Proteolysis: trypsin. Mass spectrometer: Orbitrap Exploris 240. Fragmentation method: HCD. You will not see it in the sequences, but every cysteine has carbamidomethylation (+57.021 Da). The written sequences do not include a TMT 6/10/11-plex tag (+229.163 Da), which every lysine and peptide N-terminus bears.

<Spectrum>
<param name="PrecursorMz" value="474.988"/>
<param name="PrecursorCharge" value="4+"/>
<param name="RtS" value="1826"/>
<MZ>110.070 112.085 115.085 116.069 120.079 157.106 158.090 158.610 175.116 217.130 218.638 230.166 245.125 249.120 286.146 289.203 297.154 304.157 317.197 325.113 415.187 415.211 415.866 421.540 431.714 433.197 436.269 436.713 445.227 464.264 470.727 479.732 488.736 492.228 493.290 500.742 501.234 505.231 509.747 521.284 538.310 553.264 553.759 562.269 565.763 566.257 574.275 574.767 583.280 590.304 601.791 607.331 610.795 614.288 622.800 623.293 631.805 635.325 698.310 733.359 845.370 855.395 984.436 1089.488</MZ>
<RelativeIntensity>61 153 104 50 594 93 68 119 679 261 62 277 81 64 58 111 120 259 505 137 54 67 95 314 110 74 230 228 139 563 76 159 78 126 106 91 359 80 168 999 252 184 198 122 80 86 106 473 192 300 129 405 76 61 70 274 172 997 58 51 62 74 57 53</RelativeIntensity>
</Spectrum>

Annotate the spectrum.
R-NH3 immonium (112.09), F immonium (120.08), y1-H2O+ (157.11), y1-NH3+ (158.09), y1+ (175.12), int(PF-CO) (217.13), tag ion (230.17), int(PF) (245.13), y2-H2O+ (286.15), a1+ (289.20), y7+++ (297.15), y2+ (304.16), b1+ (317.20), y3-H2O+ (415.19), y10+++ (421.54), y3+ (433.20), a2+ (436.27), y7-NH3++ (436.71), y7++ (445.23), b2+ (464.26), parent-NH3++++ (470.73), a3+ (493.29), y8-H2O++ (500.74), y8-NH3++ (501.23), y8++ (509.75), b3+ (521.28), y9-H2O++ (574.28), y9-NH3++ (574.77), y9++ (583.28), a4+ (607.33), y10-H2O++ (622.80), y10-NH3++ (623.29), y10++ (631.81), b4+ (635.33)

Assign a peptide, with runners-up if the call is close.
SFGNPFEGSRREER
Confidence: secure, 99%

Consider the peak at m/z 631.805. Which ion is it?
The m/z 631.805 peak is y10++, meaning the last 10 residues (PFEGSRREER), charge 2+.